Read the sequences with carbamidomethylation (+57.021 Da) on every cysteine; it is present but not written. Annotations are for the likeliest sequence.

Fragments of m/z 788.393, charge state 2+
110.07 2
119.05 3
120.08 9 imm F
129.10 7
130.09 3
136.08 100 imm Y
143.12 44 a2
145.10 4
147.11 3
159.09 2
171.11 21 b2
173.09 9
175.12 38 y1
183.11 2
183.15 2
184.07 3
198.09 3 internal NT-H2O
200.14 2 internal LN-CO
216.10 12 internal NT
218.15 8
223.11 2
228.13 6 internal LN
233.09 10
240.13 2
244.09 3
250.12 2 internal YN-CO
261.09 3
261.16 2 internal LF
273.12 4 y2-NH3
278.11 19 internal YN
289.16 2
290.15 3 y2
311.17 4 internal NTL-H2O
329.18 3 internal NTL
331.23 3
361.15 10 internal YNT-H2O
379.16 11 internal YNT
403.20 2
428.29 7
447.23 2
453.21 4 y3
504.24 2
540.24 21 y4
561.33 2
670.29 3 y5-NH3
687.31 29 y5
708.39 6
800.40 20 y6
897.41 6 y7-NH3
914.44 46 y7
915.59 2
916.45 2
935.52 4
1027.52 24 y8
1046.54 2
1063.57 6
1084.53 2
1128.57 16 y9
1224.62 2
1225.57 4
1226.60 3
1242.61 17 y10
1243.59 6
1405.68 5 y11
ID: AVYNTLNLFSYDR - secure, 99%
Chemical formula: C72H106N18O22
Intensity explained: 79%
Protein: V-type proton ATPase subunit a (vph-1, Q01290)
Taxon: Neurospora crassa
Order not shown by the fragments: A1-V2

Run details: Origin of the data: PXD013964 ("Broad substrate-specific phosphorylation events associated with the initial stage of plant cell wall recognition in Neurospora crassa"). Biological source: Neurospora crassa. Conditions of this sample: strain: FGSC 2489; genotype: wild type; medium: Vogel's salts, pre-grown on 2% sucrose; treatment: cellobiose; dose: 0.5%; time: 2 minute. The peptides result from digestion with trypsin. Instrument | Q Exactive.